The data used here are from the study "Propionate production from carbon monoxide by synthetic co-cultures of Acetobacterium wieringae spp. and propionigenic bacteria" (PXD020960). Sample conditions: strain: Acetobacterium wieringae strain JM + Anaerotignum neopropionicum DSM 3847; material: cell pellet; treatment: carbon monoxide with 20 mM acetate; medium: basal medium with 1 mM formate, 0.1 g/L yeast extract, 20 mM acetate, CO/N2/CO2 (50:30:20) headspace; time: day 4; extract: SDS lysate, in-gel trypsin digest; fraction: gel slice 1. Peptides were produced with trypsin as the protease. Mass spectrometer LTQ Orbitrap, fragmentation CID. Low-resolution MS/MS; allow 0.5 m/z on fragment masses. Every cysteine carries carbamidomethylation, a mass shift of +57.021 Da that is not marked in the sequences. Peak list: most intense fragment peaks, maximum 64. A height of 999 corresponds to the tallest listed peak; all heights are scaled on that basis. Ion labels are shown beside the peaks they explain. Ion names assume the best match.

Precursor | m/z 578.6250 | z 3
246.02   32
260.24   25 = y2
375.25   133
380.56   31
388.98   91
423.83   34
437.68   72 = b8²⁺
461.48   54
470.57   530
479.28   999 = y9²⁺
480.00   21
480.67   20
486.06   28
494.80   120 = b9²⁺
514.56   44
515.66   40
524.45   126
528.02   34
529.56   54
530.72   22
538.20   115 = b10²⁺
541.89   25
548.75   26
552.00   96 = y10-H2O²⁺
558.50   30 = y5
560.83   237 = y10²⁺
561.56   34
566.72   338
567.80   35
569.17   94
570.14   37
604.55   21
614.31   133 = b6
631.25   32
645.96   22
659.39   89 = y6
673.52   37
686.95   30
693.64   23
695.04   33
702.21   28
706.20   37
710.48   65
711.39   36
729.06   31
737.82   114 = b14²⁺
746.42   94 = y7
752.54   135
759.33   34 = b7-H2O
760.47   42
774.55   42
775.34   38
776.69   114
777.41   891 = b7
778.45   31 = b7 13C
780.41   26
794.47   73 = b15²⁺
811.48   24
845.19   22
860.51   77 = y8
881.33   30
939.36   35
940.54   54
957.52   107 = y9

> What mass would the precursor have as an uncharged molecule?
It comes to 1732.853 Da, via (m/z − 1.00728) × 3.

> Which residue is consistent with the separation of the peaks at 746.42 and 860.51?
That is a gap of 114.09, so it matches asparagine (N) (residue mass 114.04).

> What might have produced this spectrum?
ANHAGYYPNSTNIALK (0.99)

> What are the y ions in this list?
y2, y5, y6, y7, y8, y9 and y10.

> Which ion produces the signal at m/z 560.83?
The ion y10²⁺ gives the peak at m/z 560.83; it corresponds to the last 10 residues (YPNSTNIALK), charge 2+.